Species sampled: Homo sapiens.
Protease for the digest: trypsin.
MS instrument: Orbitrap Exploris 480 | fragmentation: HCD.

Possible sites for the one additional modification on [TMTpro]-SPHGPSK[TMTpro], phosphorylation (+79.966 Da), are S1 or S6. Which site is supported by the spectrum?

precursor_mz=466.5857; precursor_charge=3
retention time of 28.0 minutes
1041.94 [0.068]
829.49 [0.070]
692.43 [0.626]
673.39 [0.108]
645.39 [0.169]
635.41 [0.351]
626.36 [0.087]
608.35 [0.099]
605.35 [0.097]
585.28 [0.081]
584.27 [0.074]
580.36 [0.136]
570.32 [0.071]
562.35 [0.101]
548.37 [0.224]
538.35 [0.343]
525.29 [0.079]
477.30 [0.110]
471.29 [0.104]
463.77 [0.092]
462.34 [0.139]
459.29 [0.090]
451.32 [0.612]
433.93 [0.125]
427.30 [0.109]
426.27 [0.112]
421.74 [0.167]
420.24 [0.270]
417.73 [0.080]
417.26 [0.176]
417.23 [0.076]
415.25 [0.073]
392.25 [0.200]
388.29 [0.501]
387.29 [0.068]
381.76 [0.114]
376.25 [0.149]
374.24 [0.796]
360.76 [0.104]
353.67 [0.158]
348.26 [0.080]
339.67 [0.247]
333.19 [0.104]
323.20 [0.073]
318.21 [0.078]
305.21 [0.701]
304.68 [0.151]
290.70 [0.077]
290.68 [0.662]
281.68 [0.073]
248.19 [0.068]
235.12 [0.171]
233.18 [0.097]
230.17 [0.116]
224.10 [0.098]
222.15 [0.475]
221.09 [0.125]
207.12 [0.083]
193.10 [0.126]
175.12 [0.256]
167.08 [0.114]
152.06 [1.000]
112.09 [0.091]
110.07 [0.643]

The site of modification is S1; the peptide is [TMTpro]-S[Phospho]PHGPSK[TMTpro]. ion(s): y2 at 538.35, y3 at 635.41 and y4 at 692.43 | fits: S1 | does not fit: S6.

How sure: 0.99
What each peak is: whole tag = 305.21, imm. H = 110.07, y4 = 692.43, y1 = 451.32, y3 = 635.41, y2 = 538.35, b3++ = 353.67, b3-H3PO4++ = 304.68, p-H3PO4+++ = 433.93, b2-H3PO4 = 471.29, b4-H3PO4++ = 333.19, b3-H3PO4 = 608.35, y6++ = 463.77, y3++ = 318.21, y5++ = 415.25, y5 = 829.49